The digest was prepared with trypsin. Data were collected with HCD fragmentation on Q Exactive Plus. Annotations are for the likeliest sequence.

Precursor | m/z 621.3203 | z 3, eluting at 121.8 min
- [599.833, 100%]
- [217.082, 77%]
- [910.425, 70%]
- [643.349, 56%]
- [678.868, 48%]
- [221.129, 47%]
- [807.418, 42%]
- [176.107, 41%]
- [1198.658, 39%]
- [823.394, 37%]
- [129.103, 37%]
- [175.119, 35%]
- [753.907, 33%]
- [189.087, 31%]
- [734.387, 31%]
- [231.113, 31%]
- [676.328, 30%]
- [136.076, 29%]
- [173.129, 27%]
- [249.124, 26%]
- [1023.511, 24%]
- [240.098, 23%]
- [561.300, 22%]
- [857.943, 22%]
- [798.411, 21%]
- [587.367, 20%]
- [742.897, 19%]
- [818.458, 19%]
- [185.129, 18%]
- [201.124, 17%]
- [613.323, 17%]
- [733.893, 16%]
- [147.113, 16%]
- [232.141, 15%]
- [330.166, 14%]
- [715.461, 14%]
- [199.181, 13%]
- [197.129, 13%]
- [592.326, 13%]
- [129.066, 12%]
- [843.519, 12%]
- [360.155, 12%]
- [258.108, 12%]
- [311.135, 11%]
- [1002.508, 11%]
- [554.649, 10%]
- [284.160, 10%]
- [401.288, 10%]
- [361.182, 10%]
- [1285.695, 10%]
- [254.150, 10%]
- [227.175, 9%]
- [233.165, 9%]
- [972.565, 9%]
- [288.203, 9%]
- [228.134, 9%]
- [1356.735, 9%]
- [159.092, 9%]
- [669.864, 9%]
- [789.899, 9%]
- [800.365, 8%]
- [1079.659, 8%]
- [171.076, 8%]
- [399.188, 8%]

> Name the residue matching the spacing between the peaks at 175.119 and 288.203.
The spacing of 113.084 matches leucine or isoleucine (L/I), whose residue mass is 113.084.

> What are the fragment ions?
ion	m/z
y9++	599.833
y10++	643.349
y11++	678.868
a2	221.129
y13++	807.418
y9	1198.658
y1	175.119
y12-NH3++	734.387
b2-H2O	231.113
b2	249.124
EQ-H2O internal	240.098
y14++	857.943
y13-H2O++	798.411
y4	587.367
y12++	742.897
y12-H2O++	733.893
y5	715.461
LI-CO internal	199.181
y6	843.519
b3-H2O	360.155
EQ internal	258.108
y3	401.288
y10	1285.695
LI internal	227.175
y7	972.565
y2	288.203
y11	1356.735
W immonium	159.092
y11-H2O++	669.864

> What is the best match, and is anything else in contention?
FTEQASPEEQKWLIR
Estimated confidence: 99%

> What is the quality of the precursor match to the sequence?
We calculate m/z 621.3196, so the error is +1.1 ppm.

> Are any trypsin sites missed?
1, after K11.